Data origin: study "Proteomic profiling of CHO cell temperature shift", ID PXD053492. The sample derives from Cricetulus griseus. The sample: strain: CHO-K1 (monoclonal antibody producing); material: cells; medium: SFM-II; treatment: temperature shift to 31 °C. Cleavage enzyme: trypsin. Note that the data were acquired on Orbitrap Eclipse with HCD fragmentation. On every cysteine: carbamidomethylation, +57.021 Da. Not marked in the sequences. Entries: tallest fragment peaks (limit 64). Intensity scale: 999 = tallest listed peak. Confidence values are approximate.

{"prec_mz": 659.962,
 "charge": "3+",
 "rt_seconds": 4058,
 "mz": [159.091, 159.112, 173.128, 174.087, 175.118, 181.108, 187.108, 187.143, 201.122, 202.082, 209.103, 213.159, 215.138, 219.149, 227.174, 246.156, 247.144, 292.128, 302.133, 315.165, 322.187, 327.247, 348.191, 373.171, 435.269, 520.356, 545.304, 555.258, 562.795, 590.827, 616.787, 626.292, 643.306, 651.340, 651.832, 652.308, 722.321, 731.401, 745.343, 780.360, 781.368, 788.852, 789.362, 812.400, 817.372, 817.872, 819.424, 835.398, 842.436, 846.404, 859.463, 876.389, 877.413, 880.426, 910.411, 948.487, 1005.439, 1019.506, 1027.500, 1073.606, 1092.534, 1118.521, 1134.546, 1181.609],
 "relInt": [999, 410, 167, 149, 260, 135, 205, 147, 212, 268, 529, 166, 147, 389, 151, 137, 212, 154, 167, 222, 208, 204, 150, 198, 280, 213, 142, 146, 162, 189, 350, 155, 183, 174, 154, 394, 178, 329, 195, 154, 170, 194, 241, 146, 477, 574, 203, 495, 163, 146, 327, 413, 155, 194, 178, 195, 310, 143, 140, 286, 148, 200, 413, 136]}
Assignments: 159.09 W immonium, 817.87 y15^2+ isotope, 817.37 y15^2+, 652.31 y12^2+, 616.79 y11^2+, 745.34 y13^2+, 788.85 y14^2+, 643.31 y12-18^2+, 910.41 y16^2+
Best match: GTWGSWAGPDHDKFSAMK
Posterior probability: 70%
Observed mass: 1976.864 Da